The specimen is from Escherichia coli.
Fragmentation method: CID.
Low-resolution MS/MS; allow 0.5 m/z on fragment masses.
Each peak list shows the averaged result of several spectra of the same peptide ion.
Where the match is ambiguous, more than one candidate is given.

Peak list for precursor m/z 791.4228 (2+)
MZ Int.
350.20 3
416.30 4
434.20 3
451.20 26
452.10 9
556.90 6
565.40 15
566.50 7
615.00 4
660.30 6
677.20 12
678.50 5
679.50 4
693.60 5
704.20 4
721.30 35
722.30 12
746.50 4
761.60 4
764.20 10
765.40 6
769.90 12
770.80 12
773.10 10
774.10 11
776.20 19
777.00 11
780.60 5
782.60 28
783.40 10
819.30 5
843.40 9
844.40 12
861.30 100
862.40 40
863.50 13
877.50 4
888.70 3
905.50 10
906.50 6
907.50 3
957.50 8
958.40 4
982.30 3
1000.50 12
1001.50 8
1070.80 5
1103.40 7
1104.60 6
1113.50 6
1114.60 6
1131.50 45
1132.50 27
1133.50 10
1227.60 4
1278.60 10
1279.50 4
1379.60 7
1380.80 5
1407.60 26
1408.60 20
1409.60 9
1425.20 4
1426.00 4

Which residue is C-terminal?
R = arginine.

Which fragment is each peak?
451.20 = y3 +FER | 677.20 = y5 +PE | 764.20 = y6 +S | 861.30 = y7 +P | 452.10 = b4 | 721.30 = b6 +LR | 905.50 = b8 +PS | 1131.50 = b10 +PE | 1278.60 = b11 +F | 1407.60 = b12 +E | 1227.60 = y10-NH3 | 877.50 = a8 | 1379.60 = a12 | 565.40 = b5 or y9²⁺ | 782.60 = p-H2O²⁺ | 722.30 = b6 isotope | 862.40 = y7 isotope | 906.50 = b8 isotope | 1132.50 = b10 isotope | 1279.50 = b11 isotope | 1408.60 = b12 isotope

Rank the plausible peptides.
1. Q[Gln->pyro-Glu]LLNLRPSPEFER: 99%

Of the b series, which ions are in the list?
b4, b6, b8, b10, b11 and b12.

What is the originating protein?
Ethanolamine ammonia-lyase large subunit (eutB, P0AEJ6), residues 417 to 429.

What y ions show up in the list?
y3, y5, y6 and y7.